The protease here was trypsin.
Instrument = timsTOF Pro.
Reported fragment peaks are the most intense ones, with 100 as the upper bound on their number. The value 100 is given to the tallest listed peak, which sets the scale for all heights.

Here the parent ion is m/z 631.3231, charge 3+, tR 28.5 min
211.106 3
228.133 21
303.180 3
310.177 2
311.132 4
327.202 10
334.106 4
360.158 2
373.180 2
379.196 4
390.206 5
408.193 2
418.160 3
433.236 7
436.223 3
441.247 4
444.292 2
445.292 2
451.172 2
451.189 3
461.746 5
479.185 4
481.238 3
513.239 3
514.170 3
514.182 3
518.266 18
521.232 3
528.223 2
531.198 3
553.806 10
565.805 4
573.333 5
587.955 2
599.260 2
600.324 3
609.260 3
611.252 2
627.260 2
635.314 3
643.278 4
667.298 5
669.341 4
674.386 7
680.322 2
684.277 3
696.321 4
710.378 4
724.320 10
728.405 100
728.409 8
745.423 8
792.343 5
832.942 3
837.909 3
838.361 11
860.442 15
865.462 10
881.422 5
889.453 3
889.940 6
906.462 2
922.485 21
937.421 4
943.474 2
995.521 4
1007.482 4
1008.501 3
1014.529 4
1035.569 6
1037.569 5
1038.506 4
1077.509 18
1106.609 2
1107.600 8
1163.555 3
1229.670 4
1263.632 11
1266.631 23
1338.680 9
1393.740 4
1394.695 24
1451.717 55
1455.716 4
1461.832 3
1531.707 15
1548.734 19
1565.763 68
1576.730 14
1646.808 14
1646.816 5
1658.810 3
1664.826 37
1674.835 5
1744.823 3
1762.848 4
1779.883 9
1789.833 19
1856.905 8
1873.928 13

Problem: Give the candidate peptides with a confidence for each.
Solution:
- LNVNGGAC(+57.02)ALGHPIGASGAR (confidence 99%)

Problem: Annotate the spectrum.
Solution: 211.106 [b2-NH3], 228.133 [b2], 303.180 [y3], 310.177 [b3-NH3], 327.202 [b3], 373.180 [y4-NH3], 390.206 [y4], 433.236 [y9++], 441.247 [b4], 461.746 [y10++], 481.238 [b5-NH3], 518.266 [y6], 553.806 [y12++], 669.341 [y14++], 728.405 [y8], 865.462 [y9], 881.422 [y19-NH3++], 889.940 [y19++], 922.485 [y10], 1035.569 [y11], 1106.609 [y12], 1266.631 [y13], 1394.695 [y15], 1451.717 [y16], 1548.734 [y17-NH3], 1565.763 [y17], 1646.808 [b18], 1646.816 [y18-H2O], 1664.826 [y18]

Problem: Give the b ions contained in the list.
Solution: b2, b3, b4 and b18.

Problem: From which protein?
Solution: Acetyl-CoA acetyltransferase (CCNA_00938, A0A0H3C4Z7), residues 340 to 359.

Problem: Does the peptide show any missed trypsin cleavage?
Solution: The peptide contains none.